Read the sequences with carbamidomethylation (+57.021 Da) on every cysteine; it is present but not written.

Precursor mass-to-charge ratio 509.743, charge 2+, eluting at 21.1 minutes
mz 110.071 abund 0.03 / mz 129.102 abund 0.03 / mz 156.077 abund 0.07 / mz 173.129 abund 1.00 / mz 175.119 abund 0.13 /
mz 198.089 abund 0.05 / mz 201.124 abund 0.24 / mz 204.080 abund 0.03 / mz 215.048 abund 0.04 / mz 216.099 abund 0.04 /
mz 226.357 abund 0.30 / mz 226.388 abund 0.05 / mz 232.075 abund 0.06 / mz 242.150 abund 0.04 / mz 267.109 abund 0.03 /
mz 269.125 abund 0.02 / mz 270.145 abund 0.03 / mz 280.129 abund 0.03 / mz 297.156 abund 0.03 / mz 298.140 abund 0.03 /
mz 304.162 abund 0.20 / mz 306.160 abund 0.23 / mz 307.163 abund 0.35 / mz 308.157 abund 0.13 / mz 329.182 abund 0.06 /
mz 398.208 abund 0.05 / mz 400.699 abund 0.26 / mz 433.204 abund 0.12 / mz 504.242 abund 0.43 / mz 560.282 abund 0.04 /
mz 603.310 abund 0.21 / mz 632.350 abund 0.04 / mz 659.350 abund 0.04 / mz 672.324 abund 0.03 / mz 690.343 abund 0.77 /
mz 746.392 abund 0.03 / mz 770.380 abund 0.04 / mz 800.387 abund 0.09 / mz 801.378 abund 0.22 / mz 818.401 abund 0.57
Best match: EAQEKEER
Confidence: 0.85
Not ruled out: anything else (0.15)
Modifications: none | Formula: C40H67N13O18 | Calculated monoisotopic mass: 1017.4727 Da | Explained intensity: 38% | Observed mass: 1017.471 Da | Order not shown by the fragments: E1-A2, E4-K5
Assignments:
690.34	y5
818.40	y6
400.70	y6-H2O 2+
801.38	y6-NH3
304.16	y2
175.12	y1
433.20	y3
800.39	y6-H2O

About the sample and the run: Species: Homo sapiens. The sample: strain: MCF7; material: cells; extract: pan-14-3-3 immunoprecipitation. Digestion was done with trypsin. Data were collected with HCD fragmentation on Orbitrap Exploris 480.